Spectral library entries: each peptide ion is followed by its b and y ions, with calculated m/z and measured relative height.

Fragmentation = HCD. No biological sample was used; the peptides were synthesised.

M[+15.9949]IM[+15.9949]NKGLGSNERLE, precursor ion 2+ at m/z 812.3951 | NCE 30
261.127, 15 "b2"; 408.162, 15 "b3";
417.246, 12 "y3"; 522.205, 4 "b4";
551.796, 4 "y10++"; 608.818, 8 "y11++";
660.331, 8 "y5"; 682.335, 50 "y12++";
738.869, 19 "b13++"; 747.363, 12 "y6";
804.385, 62 "y7"; 820.406, 8 "b7";
917.469, 19 "y8"; 974.490, 100 "y9";
1102.585, 19 "y10"; 1216.628, 19 "y11";
1363.646, 8 "b12"

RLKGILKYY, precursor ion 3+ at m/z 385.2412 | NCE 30
182.081, 100 "y1"; 228.158, 29 "b4++";
270.192, 57 "b2"; 284.700, 13 "b5++";
345.145, 48 "y2"; 398.287, 72 "b3";
405.290, 60 "b7++"; 442.766, 4 "y7++";
455.309, 61 "b4"; 473.239, 47 "y3";
486.821, 41 "b8++"; 568.393, 33 "b5";
586.324, 52 "y4"; 681.477, 72 "b6";
809.572, 11 "b7"

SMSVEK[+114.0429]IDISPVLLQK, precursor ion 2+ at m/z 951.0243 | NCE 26
147.113, 15 "y1"; 219.080, 5 "b2";
275.171, 22 "y2"; 306.112, 14 "b3";
388.255, 25 "y3"; 405.180, 5 "b4";
501.340, 23 "y4"; 534.223, 13 "b5";
684.417, 10 "y11++"; 697.461, 39 "y6";
748.938, 15 "y12++"; 776.361, 40 "b6";
784.493, 64 "y7"; 798.472, 18 "y13++";
841.988, 25 "y14++"; 889.445, 50 "b7";
897.577, 29 "y8"; 1004.472, 22 "b8";
1012.604, 100 "y9"; 1117.556, 36 "b9";
1125.688, 61 "y10"; 1204.588, 14 "b10";
1367.826, 21 "y11"; 1400.709, 6 "b12";
1496.868, 20 "y12"; 1513.793, 8 "b13"

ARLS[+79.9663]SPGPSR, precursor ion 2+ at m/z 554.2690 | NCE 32
175.119, 47 "y1"; 228.146, 34 "b2";
341.230, 23 "b3"; 359.204, 9 "y3";
416.225, 14 "y4"; 508.228, 15 "b4";
513.278, 100 "y5"; 595.260, 8 "b5";
600.310, 96 "y6"; 749.334, 18 "b7";
767.308, 10 "y7"; 880.392, 4 "y8";
933.419, 6 "b9"

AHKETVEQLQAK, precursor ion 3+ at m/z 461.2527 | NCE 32
147.113, 41 "y1"; 209.103, 75 "b2";
218.150, 69 "y2"; 333.682, 14 "b6++";
337.198, 15 "b3"; 346.208, 44 "y3";
398.203, 15 "b7++"; 459.293, 95 "y4";
462.233, 14 "b8++"; 466.241, 24 "b4";
518.775, 6 "b9++"; 567.289, 34 "b5";
587.351, 75 "y5"; 655.857, 10 "y11++";
666.357, 21 "b6"; 716.394, 100 "y6";
795.400, 8 "b7"; 815.462, 8 "y7";
916.510, 5 "y8"; 923.458, 7 "b8";
1036.542, 4 "b9"; 1045.552, 4 "y9"